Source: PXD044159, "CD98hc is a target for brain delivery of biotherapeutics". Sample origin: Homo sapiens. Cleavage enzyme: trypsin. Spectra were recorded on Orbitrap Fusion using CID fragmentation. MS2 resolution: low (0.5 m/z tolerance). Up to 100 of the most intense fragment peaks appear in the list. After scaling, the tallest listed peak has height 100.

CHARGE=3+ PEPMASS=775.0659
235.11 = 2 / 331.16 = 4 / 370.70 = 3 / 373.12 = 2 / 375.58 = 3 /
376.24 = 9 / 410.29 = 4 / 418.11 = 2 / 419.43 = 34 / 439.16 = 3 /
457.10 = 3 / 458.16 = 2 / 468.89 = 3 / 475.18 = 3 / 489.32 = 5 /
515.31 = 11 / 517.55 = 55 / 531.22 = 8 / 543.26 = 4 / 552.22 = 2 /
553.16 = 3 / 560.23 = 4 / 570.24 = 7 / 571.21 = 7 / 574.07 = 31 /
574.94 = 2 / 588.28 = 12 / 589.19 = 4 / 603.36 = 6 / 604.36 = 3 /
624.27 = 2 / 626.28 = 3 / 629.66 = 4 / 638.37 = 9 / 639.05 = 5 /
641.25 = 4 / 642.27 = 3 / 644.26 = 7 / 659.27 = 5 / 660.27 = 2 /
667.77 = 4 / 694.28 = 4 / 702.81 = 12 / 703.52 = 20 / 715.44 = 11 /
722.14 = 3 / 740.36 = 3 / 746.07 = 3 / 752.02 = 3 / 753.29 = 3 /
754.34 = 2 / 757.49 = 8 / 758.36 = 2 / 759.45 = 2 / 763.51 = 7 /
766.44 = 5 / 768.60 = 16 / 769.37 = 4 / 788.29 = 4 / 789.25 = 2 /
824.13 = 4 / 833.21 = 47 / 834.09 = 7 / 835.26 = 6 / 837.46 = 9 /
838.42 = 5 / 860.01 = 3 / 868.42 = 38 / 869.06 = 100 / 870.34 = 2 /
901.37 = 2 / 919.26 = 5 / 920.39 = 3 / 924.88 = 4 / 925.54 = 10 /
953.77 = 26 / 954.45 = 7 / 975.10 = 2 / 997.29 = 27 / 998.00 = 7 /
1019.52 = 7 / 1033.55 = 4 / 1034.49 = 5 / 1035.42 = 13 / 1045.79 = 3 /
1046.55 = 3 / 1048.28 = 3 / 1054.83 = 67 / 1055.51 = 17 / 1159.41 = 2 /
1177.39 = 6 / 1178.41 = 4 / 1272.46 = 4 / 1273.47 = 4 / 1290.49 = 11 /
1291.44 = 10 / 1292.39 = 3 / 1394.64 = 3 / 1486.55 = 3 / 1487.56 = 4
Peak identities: b3 (331.16); y1 (376.24); b4 (418.11); y5++ (419.43); b5-H2O (457.10); b5 (475.18); y2 (489.32); y7++ (517.55); b6-H2O (570.24); y8++ (574.07); b6 (588.28); y3 (603.36); y3 M+1 (604.36); y9++ (638.37); b7-H2O (641.25); b7 (659.27); b7 M+1 (660.27); y10++ (702.81); y4 (740.36); y11++ (768.60); b8 (788.29); b8 M+1 (789.25); y12++ (833.21); y5 (837.46); y5 M+1 (838.42); y13++ (868.42); b9-H2O (901.37); b9 (919.26); b9 M+1 (920.39); y15++ (953.77); y16++ (997.29); y7 (1033.55); b10 (1048.28); y17++ (1054.83); b11 (1177.39); b11 M+1 (1178.41); b12 (1290.49); b12 M+1 (1291.44); b14 (1486.55)
Assignment: SQDSGIAEMEELPVPHNIK(tmt), 0.99
Modifications: a TMT 6/10/11-plex tag on K19 | Formula: C97[13C]4H164N25[15N]O34S | Share of listed intensity explained: 56% | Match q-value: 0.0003 | From protein: Phytanoyl-CoA hydroxylase-interacting protein-like (PHYHIPL, Q96FC7) | Neutral mass: 2322.176 Da